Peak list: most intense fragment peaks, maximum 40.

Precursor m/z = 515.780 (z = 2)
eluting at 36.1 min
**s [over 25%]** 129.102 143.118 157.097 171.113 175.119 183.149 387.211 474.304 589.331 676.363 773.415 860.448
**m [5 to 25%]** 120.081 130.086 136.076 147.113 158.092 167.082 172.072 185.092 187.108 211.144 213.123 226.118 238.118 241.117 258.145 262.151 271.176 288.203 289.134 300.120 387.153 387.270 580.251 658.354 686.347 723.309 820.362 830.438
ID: AVSPSDSVIR
Match confidence: 99%
Intensity explained: 74% | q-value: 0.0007
Fragment ions: 143.118 = a2, 676.363 = y6, 474.304 = y4, 773.415 = y7, 175.119 = y1, 860.448 = y8, 171.113 = b2, 387.211 = y7 2+, 157.097 = internal SP-CO, 589.331 = y5, 185.092 = internal SP, 271.176 = y2-NH3, 258.145 = b3, 158.092 = y1-NH3, 288.203 = y2, 187.108 = internal VS, 658.354 = y6-H2O, 387.153 = internal SPSD, 300.120 = internal PSD, 387.270 = y3, 167.082 = internal SP-H2O

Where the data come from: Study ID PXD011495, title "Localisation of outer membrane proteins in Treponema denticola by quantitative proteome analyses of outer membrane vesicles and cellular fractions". The sample material stems from Treponema denticola ATCC 35405. Proteolysis was carried out with trypsin. Measured on Q Exactive (HCD).